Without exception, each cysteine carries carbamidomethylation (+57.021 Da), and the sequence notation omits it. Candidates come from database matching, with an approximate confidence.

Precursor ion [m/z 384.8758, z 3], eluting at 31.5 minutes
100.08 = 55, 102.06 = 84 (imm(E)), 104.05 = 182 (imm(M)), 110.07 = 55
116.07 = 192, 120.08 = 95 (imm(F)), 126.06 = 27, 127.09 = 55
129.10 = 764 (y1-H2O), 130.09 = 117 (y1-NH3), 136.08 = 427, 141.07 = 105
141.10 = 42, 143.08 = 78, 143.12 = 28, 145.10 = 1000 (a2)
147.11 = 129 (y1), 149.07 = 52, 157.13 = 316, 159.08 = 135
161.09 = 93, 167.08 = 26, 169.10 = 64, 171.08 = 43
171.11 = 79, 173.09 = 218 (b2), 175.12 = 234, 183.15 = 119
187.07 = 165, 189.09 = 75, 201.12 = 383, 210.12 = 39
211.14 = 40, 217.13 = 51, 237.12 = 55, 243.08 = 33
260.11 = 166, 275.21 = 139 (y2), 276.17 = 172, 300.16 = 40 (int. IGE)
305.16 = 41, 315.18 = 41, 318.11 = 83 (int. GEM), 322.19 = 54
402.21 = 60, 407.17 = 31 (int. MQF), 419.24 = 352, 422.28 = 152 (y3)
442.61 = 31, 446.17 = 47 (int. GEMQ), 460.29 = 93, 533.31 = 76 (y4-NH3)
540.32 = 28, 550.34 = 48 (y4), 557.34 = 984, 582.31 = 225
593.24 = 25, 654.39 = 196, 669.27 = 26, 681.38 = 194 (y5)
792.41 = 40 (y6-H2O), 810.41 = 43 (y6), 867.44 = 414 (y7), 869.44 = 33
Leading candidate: TAIGEMQFKK
Estimated confidence: 99%
Elemental formula: C51H85N13O15S
Precursor mass error: +4.1 ppm
Share of listed intensity explained: 41%
Bond coverage: 8 of 9
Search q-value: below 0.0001
Precursor neutral mass: 1151.606 Da

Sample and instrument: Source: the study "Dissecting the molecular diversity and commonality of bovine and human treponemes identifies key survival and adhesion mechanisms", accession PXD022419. Digestion was done with trypsin. Run on Q Exactive.